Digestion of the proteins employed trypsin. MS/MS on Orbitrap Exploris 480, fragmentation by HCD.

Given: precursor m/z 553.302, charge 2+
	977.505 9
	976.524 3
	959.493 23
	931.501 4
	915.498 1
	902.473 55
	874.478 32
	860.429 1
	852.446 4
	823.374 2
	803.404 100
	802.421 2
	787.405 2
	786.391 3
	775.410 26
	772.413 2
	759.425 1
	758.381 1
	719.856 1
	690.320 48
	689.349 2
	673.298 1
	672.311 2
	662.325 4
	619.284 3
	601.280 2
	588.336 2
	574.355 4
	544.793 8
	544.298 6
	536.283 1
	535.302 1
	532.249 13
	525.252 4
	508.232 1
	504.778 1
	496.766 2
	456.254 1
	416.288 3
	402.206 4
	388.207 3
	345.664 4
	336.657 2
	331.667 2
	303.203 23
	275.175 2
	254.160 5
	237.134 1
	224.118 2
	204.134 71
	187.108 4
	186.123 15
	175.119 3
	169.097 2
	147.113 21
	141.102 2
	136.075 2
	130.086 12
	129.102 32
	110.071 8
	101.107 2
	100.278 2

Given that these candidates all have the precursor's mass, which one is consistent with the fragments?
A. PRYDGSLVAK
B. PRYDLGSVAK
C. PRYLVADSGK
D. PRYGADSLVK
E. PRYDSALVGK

E. Ion types: b and y; matched: 7 for A, 7 for B, 7 for C, 6 for D and 16 for E.

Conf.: confident
Fragment assignments: 101.11 is imm K, 129.10 is y1-H2O, 130.09 is y1-NH3, 136.08 is imm Y, 147.11 is y1, 186.12 is y2-H2O, 187.11 is y2-NH3, 204.13 is y2, 237.13 is b2-NH3, 254.16 is b2, 303.20 is y3, 336.66 is b6-H2O²⁺, 345.66 is b6²⁺, 402.21 is b7²⁺, 416.29 is y4, 504.78 is y9²⁺, 532.25 is b4, 544.30 is prec-H2O²⁺, 544.79 is prec-NH3²⁺, 574.36 is y6, 619.28 is b5, 662.33 is a6, 672.31 is b6-H2O, 673.30 is b6-NH3, 690.32 is b6, 775.41 is a7, 803.40 is b7, 852.45 is y8, 874.48 is a8, 902.47 is b8, 931.50 is a9, 959.49 is b9